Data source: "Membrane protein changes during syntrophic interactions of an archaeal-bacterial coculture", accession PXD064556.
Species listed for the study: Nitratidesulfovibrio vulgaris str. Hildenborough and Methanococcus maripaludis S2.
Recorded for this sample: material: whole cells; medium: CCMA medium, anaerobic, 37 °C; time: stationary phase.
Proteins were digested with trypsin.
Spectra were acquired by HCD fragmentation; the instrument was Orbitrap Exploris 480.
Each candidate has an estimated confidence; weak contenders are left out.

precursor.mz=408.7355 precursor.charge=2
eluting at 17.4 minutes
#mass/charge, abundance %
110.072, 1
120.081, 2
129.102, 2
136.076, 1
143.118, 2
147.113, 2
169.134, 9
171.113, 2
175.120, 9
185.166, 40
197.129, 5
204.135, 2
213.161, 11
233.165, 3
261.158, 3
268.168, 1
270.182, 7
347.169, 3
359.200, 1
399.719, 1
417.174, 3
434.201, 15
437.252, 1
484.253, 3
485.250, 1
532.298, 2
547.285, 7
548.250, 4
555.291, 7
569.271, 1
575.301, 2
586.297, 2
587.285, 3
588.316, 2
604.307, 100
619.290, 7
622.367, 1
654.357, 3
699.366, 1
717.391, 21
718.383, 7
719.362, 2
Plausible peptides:
- VLGLSGDR | secure
Modifications: none
Chemical formula: C34H61N11O12
Monoisotopic mass: 815.4501 Da
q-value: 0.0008
Protein: Tungsten containing formylmethanofuran dehydrogenase, subunit A (fwdA, Q6LXU8)
Protein positions: 448-455
Precursor neutral mass: 815.456 Da
Residues the ladder does not order: G6-D7
Explained peaks: 143.12 is int(LG-CO), 171.11 is int(LG), 175.12 is y1, 185.17 is a2, 213.16 is b2, 270.18 is b3, 347.17 is y3, 359.20 is y7(2+), 417.17 is y4-NH3, 434.20 is y4, 547.29 is y5, 586.30 is y6-H2O, 587.29 is y6-NH3, 604.31 is y6, 717.39 is y7